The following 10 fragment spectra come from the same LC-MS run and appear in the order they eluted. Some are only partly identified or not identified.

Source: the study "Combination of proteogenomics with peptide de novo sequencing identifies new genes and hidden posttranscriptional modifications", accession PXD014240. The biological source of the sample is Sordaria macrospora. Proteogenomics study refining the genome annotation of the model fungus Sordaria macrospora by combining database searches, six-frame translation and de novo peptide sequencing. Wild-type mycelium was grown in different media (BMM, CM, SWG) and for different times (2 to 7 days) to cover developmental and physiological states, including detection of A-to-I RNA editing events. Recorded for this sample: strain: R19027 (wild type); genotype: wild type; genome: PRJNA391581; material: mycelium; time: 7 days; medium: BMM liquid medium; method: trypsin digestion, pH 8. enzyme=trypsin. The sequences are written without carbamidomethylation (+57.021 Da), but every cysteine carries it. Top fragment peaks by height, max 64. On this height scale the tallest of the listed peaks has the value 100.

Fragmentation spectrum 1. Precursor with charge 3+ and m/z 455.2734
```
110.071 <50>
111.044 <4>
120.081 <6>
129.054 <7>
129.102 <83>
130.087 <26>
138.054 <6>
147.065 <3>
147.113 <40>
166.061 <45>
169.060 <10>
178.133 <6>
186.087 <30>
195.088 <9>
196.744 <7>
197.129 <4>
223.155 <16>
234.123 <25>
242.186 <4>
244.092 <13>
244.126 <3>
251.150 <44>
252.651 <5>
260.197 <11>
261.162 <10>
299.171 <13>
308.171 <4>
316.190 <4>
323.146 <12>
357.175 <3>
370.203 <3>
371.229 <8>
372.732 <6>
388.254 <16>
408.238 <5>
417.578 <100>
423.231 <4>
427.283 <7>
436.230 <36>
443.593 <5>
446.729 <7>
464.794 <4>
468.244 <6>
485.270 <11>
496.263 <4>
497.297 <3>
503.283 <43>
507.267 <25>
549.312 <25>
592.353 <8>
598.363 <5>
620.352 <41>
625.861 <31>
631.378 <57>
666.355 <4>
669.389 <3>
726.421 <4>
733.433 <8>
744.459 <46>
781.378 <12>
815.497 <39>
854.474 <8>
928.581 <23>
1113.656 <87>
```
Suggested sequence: IHGQLALKDQLK
Estimated confidence: 99%
Could also be: none in contention
Chemical formula: C61H106N18O17
Calculated mass: 1362.7983 Da
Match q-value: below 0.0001
From protein: Protein kinase domain-containing protein (SMACR_02970, A0A8S9A330)
Precursor neutral mass: 1362.798 Da
Residues whose order the peaks leave open: none
Ion assignments:
m/z 147.113: y1
m/z 260.197: y2
m/z 388.254: y3
m/z 503.283: y4
m/z 631.378: y5
m/z 316.190: y5 2+
m/z 744.459: y6
m/z 372.732: y6 2+
m/z 815.497: y7
m/z 928.581: y8
m/z 464.794: y8 2+
m/z 1113.656: y10
m/z 625.861: y11 2+
m/z 417.578: y11 3+
m/z 251.150: b2
m/z 308.171: b3
m/z 436.230: b4
m/z 549.312: b5
m/z 620.352: b6
m/z 733.433: b7
m/z 129.102: y1-H2O
m/z 130.087: y1-NH3
m/z 242.186: y2-H2O
m/z 371.229: y3-NH3
m/z 485.270: y4-H2O
m/z 223.155: a2
m/z 592.353: a6
m/z 186.087: internal GQ
m/z 195.088: internal HG
m/z 244.092: internal DQ
m/z 244.126: internal KD
m/z 299.171: internal GQL
m/z 323.146: internal HGQ
m/z 357.175: internal DQL
m/z 110.071: imm H

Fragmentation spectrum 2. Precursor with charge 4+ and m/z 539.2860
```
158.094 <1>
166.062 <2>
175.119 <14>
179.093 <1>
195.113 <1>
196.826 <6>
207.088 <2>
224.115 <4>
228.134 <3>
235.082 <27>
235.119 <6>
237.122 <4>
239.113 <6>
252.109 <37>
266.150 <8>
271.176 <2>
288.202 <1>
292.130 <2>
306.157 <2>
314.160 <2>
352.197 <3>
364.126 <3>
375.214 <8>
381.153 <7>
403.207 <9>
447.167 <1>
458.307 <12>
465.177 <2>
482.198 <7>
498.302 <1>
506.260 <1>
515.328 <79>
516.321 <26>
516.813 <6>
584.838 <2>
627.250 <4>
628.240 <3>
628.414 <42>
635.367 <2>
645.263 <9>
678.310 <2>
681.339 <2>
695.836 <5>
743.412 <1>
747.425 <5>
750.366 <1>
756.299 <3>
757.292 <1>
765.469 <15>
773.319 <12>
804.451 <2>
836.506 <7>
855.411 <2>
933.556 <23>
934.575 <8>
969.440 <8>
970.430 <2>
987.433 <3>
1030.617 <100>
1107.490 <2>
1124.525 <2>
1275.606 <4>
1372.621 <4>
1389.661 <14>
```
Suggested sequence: NHETYQLTHPPAHLGGILR
Estimated confidence: 99%
Could also be: none in contention
Chemical formula: C96H148N30O27
Calculated mass: 2153.1130 Da
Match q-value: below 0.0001
From protein: Oxysterol-binding protein (SMACR_06422, A0A8S8ZH84)
Precursor neutral mass: 2153.115 Da
Residues whose order the peaks leave open: N1-H2, L7-T8, G16-I17
Ion assignments:
m/z 175.119: y1
m/z 288.202: y2
m/z 458.307: y4
m/z 515.328: y5
m/z 628.414: y6
m/z 765.469: y7
m/z 836.506: y8
m/z 933.556: y9
m/z 1030.617: y10
m/z 252.109: b2
m/z 381.153: b3
m/z 482.198: b4
m/z 645.263: b5
m/z 773.319: b6
m/z 987.433: b8
m/z 1124.525: b9
m/z 1389.661: b12
m/z 158.094: y1-NH3
m/z 271.176: y2-NH3
m/z 498.302: y5-NH3
m/z 235.082: b2-NH3
m/z 364.126: b3-NH3
m/z 465.177: b4-NH3
m/z 627.250: b5-H2O
m/z 628.240: b5-NH3
m/z 756.299: b6-NH3
m/z 969.440: b8-H2O
m/z 970.430: b8-NH3
m/z 1107.490: b9-NH3
m/z 1372.621: b12-NH3
m/z 224.115: a2
m/z 195.113: internal PP
m/z 228.134: internal LGG
m/z 235.119: internal HP
m/z 239.113: internal TH
m/z 266.150: internal PPA
m/z 292.130: internal YQ
m/z 306.157: internal PAH
m/z 352.197: internal LTH
m/z 403.207: internal HPPA
m/z 506.260: internal TYQL

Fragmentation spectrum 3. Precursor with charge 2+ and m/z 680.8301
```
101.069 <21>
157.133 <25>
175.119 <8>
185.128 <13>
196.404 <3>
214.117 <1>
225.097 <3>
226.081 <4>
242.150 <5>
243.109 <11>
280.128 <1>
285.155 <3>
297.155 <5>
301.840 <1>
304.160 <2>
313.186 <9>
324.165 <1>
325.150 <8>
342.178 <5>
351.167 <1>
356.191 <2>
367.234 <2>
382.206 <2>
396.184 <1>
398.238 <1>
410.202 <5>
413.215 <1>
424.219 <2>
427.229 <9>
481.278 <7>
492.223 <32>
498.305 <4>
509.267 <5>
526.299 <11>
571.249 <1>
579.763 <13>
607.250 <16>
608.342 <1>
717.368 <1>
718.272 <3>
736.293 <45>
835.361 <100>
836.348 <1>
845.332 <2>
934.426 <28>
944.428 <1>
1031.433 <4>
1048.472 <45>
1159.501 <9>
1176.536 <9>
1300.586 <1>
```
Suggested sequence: ALQNVVEDGMER
Estimated confidence: 99%
Could also be: none in contention
Chemical formula: C55H93N17O21S
Calculated mass: 1359.6453 Da
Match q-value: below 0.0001
From protein: NUP133 protein (SMACR_06181, A0A8S8ZYP3)
Precursor neutral mass: 1359.646 Da
Residues whose order the peaks leave open: A1-L2, G9-M10
Ion assignments:
m/z 175.119: y1
m/z 304.160: y2
m/z 492.223: y4
m/z 607.250: y5
m/z 736.293: y6
m/z 835.361: y7
m/z 934.426: y8
m/z 1048.472: y9
m/z 1176.536: y10
m/z 185.128: b2
m/z 313.186: b3
m/z 427.229: b4
m/z 526.299: b5
m/z 1159.501: y10-NH3
m/z 579.763: y10-H2O 2+
m/z 410.202: b4-NH3
m/z 509.267: b5-NH3
m/z 608.342: b6-NH3
m/z 157.133: a2
m/z 498.305: a5
m/z 214.117: internal NV
m/z 242.150: internal LQ
m/z 243.109: internal QN
m/z 342.178: internal QNV
m/z 356.191: internal LQN

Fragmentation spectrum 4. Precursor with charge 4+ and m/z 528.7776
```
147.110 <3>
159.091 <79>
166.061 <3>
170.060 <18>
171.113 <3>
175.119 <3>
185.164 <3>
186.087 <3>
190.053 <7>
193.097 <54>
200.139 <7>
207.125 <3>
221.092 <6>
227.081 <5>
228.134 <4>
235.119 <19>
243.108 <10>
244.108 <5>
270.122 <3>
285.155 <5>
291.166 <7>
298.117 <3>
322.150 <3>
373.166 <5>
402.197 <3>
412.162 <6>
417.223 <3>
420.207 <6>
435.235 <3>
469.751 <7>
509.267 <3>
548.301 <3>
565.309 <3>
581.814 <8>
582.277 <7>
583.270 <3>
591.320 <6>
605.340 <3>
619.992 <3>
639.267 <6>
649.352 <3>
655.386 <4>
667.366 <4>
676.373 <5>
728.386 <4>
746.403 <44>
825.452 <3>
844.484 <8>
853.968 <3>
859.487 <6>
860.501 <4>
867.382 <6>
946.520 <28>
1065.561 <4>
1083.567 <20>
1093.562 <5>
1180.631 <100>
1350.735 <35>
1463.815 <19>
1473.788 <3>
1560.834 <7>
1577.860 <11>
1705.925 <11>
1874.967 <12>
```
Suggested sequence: GYWGANLGLPHSLPTKESGK
Estimated confidence: 99%
Could also be: none in contention
Chemical formula: C96H146N26O28
Calculated mass: 2111.0800 Da
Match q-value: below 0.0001
From protein: Small ribosomal subunit protein uS5 (SMACR_07419, A0A8S8ZMB3)
Precursor neutral mass: 2111.081 Da
Residues whose order the peaks leave open: G1-Y2, G4-A5, G8-L9, S18-K20
Ion assignments:
m/z 291.166: y3
m/z 420.207: y4
m/z 548.301: y5
m/z 649.352: y6
m/z 746.403: y7
m/z 859.487: y8
m/z 946.520: y9
m/z 1083.567: y10
m/z 1180.631: y11
m/z 1350.735: y13
m/z 1463.815: y14
m/z 1577.860: y15
m/z 1705.925: y17
m/z 221.092: b2
m/z 402.197: y4-H2O
m/z 728.386: y7-H2O
m/z 1065.561: y10-H2O
m/z 581.814: y11-H2O 2+
m/z 667.366: y13-NH3 2+
m/z 1560.834: y15-NH3
m/z 1874.967: y18-NH3
m/z 193.097: a2
m/z 171.113: internal LG
m/z 186.087: internal AN
m/z 200.139: internal NL-CO
m/z 207.125: internal PH-CO
m/z 228.134: internal NL
m/z 235.119: internal PH
m/z 243.108: internal GAN
m/z 244.108: internal WG
m/z 285.155: internal NLG
m/z 322.150: internal PHS
m/z 435.235: internal LPHS
m/z 159.091: imm W

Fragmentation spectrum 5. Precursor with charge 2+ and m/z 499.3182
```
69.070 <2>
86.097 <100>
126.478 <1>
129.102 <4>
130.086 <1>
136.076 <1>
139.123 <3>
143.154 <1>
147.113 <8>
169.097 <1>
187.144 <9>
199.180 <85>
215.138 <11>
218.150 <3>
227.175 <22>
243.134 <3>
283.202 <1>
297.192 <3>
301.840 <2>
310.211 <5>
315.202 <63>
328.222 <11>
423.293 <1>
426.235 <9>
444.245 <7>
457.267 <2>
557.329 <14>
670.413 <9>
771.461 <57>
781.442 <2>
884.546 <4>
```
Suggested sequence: IITLLEPAK
Estimated confidence: 99%
Could also be: none in contention
Chemical formula: C47H84N10O13
Calculated mass: 996.6219 Da
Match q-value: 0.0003
From protein: Amine oxidase (SMACR_08598, A0A8S8ZVK4)
Precursor neutral mass: 996.622 Da
Residues whose order the peaks leave open: none
Ion assignments:
m/z 147.113: y1
m/z 218.150: y2
m/z 315.202: y3
m/z 444.245: y4
m/z 557.329: y5
m/z 670.413: y6
m/z 771.461: y7
m/z 884.546: y8
m/z 227.175: b2
m/z 328.222: b3
m/z 129.102: y1-H2O
m/z 130.086: y1-NH3
m/z 297.192: y3-H2O
m/z 426.235: y4-H2O
m/z 310.211: b3-H2O
m/z 423.293: b4-H2O
m/z 199.180: a2
m/z 169.097: internal PA
m/z 187.144: internal IT-CO
m/z 215.138: internal IT
m/z 243.134: internal LE
m/z 457.267: internal TLLE
m/z 86.097: imm L/I

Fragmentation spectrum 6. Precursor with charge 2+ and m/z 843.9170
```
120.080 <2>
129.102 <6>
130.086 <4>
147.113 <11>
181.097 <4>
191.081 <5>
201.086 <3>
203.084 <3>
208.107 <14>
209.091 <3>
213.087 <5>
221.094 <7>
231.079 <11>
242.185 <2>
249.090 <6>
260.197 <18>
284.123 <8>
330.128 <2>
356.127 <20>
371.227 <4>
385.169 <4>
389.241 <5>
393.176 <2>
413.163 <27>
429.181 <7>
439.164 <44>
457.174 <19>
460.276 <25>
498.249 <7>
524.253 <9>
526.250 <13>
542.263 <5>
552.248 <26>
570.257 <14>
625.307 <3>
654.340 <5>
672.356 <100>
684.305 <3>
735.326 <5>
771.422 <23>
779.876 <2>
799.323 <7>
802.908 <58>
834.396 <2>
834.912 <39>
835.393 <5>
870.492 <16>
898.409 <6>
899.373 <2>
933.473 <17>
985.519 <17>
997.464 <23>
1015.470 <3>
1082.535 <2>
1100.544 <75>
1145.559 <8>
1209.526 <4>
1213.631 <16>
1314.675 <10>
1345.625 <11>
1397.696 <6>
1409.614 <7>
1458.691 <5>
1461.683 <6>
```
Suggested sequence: QPM[+15.9949]TIDDVVPDAELK
Estimated confidence: 99%
Could also be: none in contention
Chemical formula: C72H119N17O27S
Calculated mass: 1685.8182 Da
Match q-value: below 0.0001
From protein: U-box domain-containing protein (SMACR_04077, A0A8S8ZK50)
Precursor neutral mass: 1685.819 Da
Residues whose order the peaks leave open: Q1-M3, P10-D11
Ion assignments:
m/z 147.113: y1
m/z 260.197: y2
m/z 389.241: y3
m/z 460.276: y4
m/z 672.356: y6
m/z 771.422: y7
m/z 870.492: y8
m/z 985.519: y9
m/z 1100.544: y10
m/z 1213.631: y11
m/z 1314.675: y12
m/z 1015.470: b9
m/z 129.102: y1-H2O
m/z 130.086: y1-NH3
m/z 242.185: y2-H2O
m/z 371.227: y3-H2O
m/z 654.340: y6-H2O
m/z 1082.535: y10-H2O
m/z 542.263: y10-NH3 2+
m/z 208.107: b2-H2O
m/z 209.091: b2-NH3
m/z 356.127: b3-NH3
m/z 457.174: b4-NH3
m/z 570.257: b5-NH3
m/z 684.305: b6-H2O
m/z 799.323: b7-H2O
m/z 899.373: b8-NH3
m/z 997.464: b9-H2O
m/z 1409.614: b13-H2O
m/z 834.912: prec-H2O 2+
m/z 201.086: internal AE
m/z 213.087: internal PD
m/z 221.094: internal M[+15.9949]T-CO
m/z 231.079: internal M[+15.9949]T-H2O
m/z 249.090: internal M[+15.9949]T
m/z 284.123: internal PDA
m/z 330.128: internal DDV
m/z 413.163: internal PDAE
m/z 526.250: internal PDAEL

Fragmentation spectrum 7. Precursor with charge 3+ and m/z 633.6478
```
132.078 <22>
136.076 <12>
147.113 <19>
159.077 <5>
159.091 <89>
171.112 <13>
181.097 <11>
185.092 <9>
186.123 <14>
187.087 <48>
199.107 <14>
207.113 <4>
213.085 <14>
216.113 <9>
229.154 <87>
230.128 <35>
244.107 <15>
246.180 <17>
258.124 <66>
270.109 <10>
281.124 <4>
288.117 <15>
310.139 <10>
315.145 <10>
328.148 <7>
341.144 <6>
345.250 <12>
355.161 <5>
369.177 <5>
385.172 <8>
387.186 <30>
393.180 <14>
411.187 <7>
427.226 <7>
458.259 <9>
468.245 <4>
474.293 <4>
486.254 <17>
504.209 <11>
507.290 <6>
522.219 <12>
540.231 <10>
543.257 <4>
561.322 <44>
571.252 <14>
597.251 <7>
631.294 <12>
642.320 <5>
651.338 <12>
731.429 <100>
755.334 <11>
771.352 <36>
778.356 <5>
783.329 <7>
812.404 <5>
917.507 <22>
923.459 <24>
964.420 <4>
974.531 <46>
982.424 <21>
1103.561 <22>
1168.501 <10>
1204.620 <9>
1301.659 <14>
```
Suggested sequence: AWQPDPTEGWVASEVVK
Estimated confidence: 99%
Could also be: none in contention
Chemical formula: C87H127N21O27
Calculated mass: 1897.9210 Da
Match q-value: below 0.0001
From protein: Uncharacterized protein (SMACR_04508, A0A8S8ZUT6)
Precursor neutral mass: 1897.922 Da
Residues whose order the peaks leave open: A1-W2, Q3-D5, V11-A12
Ion assignments:
m/z 147.113: y1
m/z 246.180: y2
m/z 345.250: y3
m/z 474.293: y4
m/z 561.322: y5
m/z 731.429: y7
m/z 917.507: y8
m/z 974.531: y9
m/z 1103.561: y10
m/z 1204.620: y11
m/z 1301.659: y12
m/z 651.338: y12 2+
m/z 258.124: b2
m/z 982.424: b9
m/z 1168.501: b10
m/z 229.154: y2-NH3
m/z 812.404: y15-H2O 2+
m/z 778.356: b7-H2O
m/z 964.420: b9-H2O
m/z 230.128: a2
m/z 159.077: internal AS
m/z 171.112: internal VA
m/z 181.097: internal PT-H2O
m/z 185.092: internal PD-CO
m/z 199.107: internal PT
m/z 213.085: internal PD
m/z 216.113: internal GW-CO
m/z 244.107: internal GW
m/z 270.109: internal TEG-H2O
m/z 288.117: internal TEG
m/z 310.139: internal PDP
m/z 315.145: internal WQ
m/z 328.148: internal PTE
m/z 341.144: internal QPD
m/z 385.172: internal PTEG
m/z 387.186: internal VASE
m/z 411.187: internal PDPT
m/z 540.231: internal PDPTE
m/z 571.252: internal PTEGW
m/z 597.251: internal PDPTEG
m/z 159.091: imm W

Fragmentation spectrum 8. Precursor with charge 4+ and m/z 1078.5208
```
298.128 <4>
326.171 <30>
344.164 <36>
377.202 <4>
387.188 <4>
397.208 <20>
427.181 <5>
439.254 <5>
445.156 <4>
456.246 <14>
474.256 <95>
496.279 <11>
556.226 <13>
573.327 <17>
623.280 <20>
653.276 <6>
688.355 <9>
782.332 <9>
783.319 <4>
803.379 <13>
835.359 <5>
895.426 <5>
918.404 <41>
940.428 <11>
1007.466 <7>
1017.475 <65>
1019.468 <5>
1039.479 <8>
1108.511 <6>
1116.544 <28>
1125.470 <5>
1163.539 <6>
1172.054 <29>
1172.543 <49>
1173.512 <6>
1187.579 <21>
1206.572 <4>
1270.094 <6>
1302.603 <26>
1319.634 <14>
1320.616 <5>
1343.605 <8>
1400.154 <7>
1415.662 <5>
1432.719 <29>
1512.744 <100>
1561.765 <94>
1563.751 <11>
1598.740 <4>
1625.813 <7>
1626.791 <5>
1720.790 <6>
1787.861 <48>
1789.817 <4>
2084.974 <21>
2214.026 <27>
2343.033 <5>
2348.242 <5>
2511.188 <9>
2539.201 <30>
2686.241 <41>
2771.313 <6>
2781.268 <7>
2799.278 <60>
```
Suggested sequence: DLQHEPDRQSILEPEPEAEEPVM[+15.9949]LPLDAVVDDDVPTEK
Estimated confidence: 99%
Could also be: none in contention
Chemical formula: C185H292N46O70S
Calculated mass: 4310.0424 Da
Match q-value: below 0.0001
From protein: BTB domain-containing protein (SMACR_07310, A0A8S8ZHR1)
Precursor neutral mass: 4310.054 Da
Residues whose order the peaks leave open: D1-E5, P6-D7, R8-S10, P14-E15, P16-E17, P21-V22, P25-L26, T36-K38
Ion assignments:
m/z 377.202: y3
m/z 474.256: y4
m/z 573.327: y5
m/z 688.355: y6
m/z 803.379: y7
m/z 918.404: y8
m/z 1017.475: y9
m/z 1116.544: y10
m/z 1187.579: y11
m/z 1302.603: y12
m/z 1512.744: y14
m/z 1625.813: y15
m/z 623.280: b5
m/z 835.359: b7
m/z 1206.572: b10
m/z 1319.634: b11
m/z 1432.719: b12
m/z 1561.765: b13
m/z 1787.861: b15
m/z 1007.466: b17 2+
m/z 2084.974: b18
m/z 2214.026: b19
m/z 2343.033: b20
m/z 1172.054: b20 2+
m/z 2539.201: b22
m/z 1270.094: b22 2+
m/z 2686.241: b23
m/z 1343.605: b23 2+
m/z 2799.278: b24
m/z 1400.154: b24 2+
m/z 456.246: y4-H2O
m/z 1163.539: b20-NH3 2+
m/z 2781.268: b24-H2O
m/z 2511.188: a22
m/z 2771.313: a24
m/z 326.171: internal EPV
m/z 344.164: internal PVM[+15.9949]
m/z 397.208: internal PLDA
m/z 427.181: internal EPEA
m/z 439.254: internal LPLD
m/z 445.156: internal VDDD
m/z 496.279: internal PLDAV
m/z 556.226: internal PEAEE
m/z 653.276: internal PEPEAE

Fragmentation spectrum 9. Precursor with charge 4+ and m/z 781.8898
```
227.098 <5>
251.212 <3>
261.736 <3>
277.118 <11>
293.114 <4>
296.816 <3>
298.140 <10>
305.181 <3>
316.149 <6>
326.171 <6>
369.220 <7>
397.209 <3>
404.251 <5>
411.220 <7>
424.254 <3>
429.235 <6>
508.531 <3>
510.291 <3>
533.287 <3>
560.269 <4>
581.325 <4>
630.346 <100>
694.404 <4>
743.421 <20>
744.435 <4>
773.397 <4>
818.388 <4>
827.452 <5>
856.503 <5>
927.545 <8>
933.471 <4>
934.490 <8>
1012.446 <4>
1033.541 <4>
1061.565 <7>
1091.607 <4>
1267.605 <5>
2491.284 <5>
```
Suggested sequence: ESVIVALDMAEFEQSGQAEYALIPEVASK
Estimated confidence: 90%
Could also be: none in contention
Chemical formula: C138H218N32O48S
Calculated mass: 3123.5322 Da
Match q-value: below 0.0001
From protein: Deoxyhypusine hydroxylase (LIA1, A0A8S9A426)
Precursor neutral mass: 3123.530 Da
Residues whose order the peaks leave open: E1-V3, V5-D8, M9-Y20, A27-K29
Ion assignments:
m/z 305.181: y3
m/z 404.251: y4
m/z 533.287: y5
m/z 630.346: y6
m/z 743.421: y7
m/z 856.503: y8
m/z 927.545: y9
m/z 316.149: b3
m/z 429.235: b4
m/z 827.452: b8
m/z 773.397: y15-NH3 2+
m/z 298.140: b3-H2O
m/z 411.220: b4-H2O
m/z 510.291: b5-H2O
m/z 581.325: b6-H2O
m/z 694.404: b7-H2O
m/z 277.118: internal EF
m/z 293.114: internal EY
m/z 326.171: internal PEV
m/z 397.209: internal PEVA

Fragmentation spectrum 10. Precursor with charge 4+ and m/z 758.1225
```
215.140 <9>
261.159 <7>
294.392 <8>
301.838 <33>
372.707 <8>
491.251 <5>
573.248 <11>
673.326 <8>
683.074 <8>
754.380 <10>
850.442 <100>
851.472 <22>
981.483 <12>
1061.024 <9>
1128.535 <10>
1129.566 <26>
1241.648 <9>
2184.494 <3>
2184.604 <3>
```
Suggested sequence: ATAKDWVESDTDDQLLLFMPFQSMLK
Estimated confidence: 60%
Could also be: none in contention
Precursor neutral mass: 3028.461 Da
Ion assignments:
m/z 850.442: y7
m/z 981.483: y8
m/z 491.251: y8 2+
m/z 1128.535: y9
m/z 1241.648: y10
m/z 673.326: b6
m/z 754.380: b7-H2O
m/z 261.159: internal LF